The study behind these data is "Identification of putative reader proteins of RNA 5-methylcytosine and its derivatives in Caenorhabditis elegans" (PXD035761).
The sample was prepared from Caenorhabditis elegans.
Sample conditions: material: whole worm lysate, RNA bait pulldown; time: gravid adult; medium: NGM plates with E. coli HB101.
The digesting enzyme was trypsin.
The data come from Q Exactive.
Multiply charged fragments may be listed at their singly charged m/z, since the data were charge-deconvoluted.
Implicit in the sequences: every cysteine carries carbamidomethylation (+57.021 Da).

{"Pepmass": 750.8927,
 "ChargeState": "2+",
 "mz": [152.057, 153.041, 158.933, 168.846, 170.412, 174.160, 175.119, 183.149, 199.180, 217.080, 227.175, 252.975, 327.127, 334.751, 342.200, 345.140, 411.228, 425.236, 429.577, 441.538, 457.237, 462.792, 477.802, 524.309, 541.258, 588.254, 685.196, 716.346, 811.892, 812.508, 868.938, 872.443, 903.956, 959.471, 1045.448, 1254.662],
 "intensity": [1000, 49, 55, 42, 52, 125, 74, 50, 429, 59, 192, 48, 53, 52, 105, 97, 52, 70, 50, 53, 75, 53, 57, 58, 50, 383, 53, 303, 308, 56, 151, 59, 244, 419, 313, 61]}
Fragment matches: y5 = 588.25, y6 +K = 716.35, y8 +GV = 872.44, y9 +S = 959.47, b2 +LL = 227.18, b3 +D = 342.20, b12 = 1254.66, b4-H2O = 425.24, b5-H2O = 524.31, a2 = 199.18
Suggested sequence: LLDTVSGVKPDELD
Certainty: 99%
Other possibilities: none
PTMs: none
Molecular formula: C65H109N15O25
Calculated monoisotopic mass: 1499.7719 Da
Precursor mass error: -0.7 ppm
Matched intensity: 39%
Bond coverage: 7 of 13
Protein: Nuclear anchorage protein 1 (anc-1, Q9N4M4)
Precursor neutral mass: 1499.771 Da
Stretches of unproven order: T4-V5, G7-V8, P10-E12, L13-D14